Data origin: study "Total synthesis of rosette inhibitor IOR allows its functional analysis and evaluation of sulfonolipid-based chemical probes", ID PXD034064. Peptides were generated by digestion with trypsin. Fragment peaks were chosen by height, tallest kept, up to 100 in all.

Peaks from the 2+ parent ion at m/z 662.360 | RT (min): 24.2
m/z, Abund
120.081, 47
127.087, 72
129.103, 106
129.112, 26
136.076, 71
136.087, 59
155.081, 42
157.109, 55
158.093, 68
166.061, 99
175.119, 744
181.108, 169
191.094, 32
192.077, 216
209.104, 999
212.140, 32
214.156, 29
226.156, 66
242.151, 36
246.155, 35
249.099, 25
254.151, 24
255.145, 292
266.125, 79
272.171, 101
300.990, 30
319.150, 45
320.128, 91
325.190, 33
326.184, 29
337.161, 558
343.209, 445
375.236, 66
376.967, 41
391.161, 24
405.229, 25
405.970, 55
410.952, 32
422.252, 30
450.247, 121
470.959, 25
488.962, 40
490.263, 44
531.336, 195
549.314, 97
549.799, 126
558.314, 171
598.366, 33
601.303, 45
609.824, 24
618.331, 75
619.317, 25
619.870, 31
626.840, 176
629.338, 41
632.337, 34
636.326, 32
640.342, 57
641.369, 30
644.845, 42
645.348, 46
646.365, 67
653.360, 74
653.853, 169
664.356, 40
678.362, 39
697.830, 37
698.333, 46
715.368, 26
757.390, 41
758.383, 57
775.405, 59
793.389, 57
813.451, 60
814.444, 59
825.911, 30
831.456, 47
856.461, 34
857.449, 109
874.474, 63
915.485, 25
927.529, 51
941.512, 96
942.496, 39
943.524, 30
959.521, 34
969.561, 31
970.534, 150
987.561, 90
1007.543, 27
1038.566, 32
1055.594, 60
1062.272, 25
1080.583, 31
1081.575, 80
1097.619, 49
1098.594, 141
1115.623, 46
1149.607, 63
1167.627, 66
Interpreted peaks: y1+ +R (175.119), y4+ +VTR (531.336), y5+ +D (646.365), y6+ +E (775.405), y7+ +V (874.474), y8+ +L (987.561), y9+ +Q (1115.623), y9++ (558.314), y10++ +H (626.840), b2+ +AH (209.104), b3+ +Q (337.161), b4+ +L (450.247), b5+ +V (549.314), b6+ +E (678.362), b7+ +D (793.389), b10+ +VTR (1149.607), y1-H2O+ (157.109), y1-NH3+ (158.093), y5-NH3+ (629.338), y6-H2O+ (757.390), y6-NH3+ (758.383), y7-H2O+ (856.461), y7-NH3+ (857.449), y8-H2O+ (969.561), y8-NH3+ (970.534), y9-H2O+ (1097.619), y9-NH3+ (1098.594), y9-NH3++ (549.799), y10-NH3++ (618.331), b2-H2O+ (191.094), b3-H2O+ (319.150), a2+ (181.108), a4+ (422.252), parent-H2O++ (653.360), parent-NH3++ (653.853), internal QL-CO (214.156), internal QL (242.151), internal HQ (266.125)
Call: AHQLVEDVTRR
Conf.: firm, 99%
Other contenders: none found
Calculated monoisotopic mass: 1322.7055 Da | Bond coverage: 8 of 10 | Order not shown by the fragments: V8-R10